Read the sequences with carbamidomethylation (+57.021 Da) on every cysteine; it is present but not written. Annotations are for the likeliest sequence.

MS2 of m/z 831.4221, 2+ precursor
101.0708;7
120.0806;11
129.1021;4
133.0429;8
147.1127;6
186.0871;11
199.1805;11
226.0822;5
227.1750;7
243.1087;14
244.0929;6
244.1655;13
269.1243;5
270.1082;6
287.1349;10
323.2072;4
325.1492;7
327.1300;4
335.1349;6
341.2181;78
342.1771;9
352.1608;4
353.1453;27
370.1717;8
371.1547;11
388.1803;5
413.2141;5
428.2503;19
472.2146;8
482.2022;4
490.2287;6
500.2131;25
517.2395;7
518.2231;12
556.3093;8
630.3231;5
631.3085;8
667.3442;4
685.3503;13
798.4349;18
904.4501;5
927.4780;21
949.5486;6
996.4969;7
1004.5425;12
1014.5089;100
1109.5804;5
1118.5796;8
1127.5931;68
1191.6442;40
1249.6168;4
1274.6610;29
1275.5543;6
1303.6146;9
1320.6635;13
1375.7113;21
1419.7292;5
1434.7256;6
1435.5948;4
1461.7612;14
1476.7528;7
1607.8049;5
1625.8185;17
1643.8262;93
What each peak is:
a(1)	101.07
imm F	120.08
y(1)-H2O	129.10
y(1)	147.11
b(2)	186.09
y(2)	244.17
b(3)-H2O	269.12
b(3)-NH3	270.11
b(3)	287.13
y(3)-H2O	323.21
y(3)	341.22
b(4)-H2O	370.17
b(4)-NH3	371.15
b(4)	388.18
y(4)	428.25
b(5)-H2O	517.24
b(5)-NH3	518.22
y(5)	556.31
b(6)-H2O	630.32
b(6)-NH3	631.31
y(6)-H2O	667.34
y(6)	685.35
y(7)	798.43
y(8)	927.48
y(9)-H2O	996.50
y(9)	1014.51
y(10)-H2O	1109.58
y(10)	1127.59
y(11)	1274.66
b(12)-H2O	1303.61
y(12)	1375.71
y(13)	1476.75
Best hit: QGTTFLSELEQSPPK, probability 99%
Theoretical neutral mass: 1660.8308 Da
Precursor mass error: -0.7 ppm
Matched intensity: 58%
Backbone bonds with an ion: 13 of 14
Residues whose order the peaks leave open: Q1-G2

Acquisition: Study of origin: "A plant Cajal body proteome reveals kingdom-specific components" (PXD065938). Source organism: Nicotiana benthamiana. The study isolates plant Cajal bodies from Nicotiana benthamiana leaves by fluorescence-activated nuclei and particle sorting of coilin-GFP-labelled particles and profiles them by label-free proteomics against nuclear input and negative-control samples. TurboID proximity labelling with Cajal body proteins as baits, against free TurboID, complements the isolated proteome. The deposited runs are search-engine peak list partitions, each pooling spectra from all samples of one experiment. Sample details: material: leaf nuclear fractions and isolated Cajal bodies; extract: fluorescence-activated sorted nuclei and particles, crosslink reversed; method: label-free, Orbitrap Exploris 480, top20 HCD; pooled peak list. enzyme=trypsin. These are deconvoluted peaks, so an ion of higher charge, the precursor included, can appear at its 1+ m/z.